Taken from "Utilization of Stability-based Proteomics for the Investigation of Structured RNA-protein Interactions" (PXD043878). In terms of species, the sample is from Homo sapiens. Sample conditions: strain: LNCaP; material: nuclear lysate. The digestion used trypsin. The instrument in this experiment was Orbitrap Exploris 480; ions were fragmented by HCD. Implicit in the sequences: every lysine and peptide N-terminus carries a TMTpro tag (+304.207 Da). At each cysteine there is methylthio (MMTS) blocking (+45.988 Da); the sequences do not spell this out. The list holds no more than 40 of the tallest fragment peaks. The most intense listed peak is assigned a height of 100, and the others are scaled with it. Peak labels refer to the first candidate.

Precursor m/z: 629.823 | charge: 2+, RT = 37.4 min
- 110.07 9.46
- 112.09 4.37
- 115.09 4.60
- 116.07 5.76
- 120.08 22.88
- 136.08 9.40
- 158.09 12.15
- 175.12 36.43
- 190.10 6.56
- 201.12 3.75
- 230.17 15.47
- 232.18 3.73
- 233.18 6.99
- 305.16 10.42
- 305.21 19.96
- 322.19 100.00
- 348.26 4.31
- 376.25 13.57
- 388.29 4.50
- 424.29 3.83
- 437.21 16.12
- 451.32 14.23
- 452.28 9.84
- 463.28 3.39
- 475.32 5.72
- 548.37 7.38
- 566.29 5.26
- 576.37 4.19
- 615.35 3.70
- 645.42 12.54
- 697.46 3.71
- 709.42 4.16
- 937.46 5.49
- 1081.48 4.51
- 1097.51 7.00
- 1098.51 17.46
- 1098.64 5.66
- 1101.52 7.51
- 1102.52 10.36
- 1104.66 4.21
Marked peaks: y1 +R at 175.12 | y2 +F at 322.19 | y3 +D at 437.21 | b1 +A at 376.25 | b2 +V at 475.32 | b3 +T at 576.37 | b6 +MDD at 937.46 | y1-NH3 at 158.09 | y2-NH3 at 305.16 | a1 at 348.26 | a3 at 548.37 | internal-VT at 201.12 | immonium R-NH3 at 112.09 | immonium F at 120.08 | intact tag at 305.21
Rank 1: AVTMDDFR (0.99)
Modified residues: only the fixed ones
Elemental formula: C48[13C]7H88N12[15N]2O17S
Backbone bonds with an ion: 6 of 7
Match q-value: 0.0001
Protein match: Transitional endoplasmic reticulum ATPase (VCP, P55072)
Location: 446-453
Observed mass: 1257.631 Da
Residues whose order the peaks leave open: M4-D5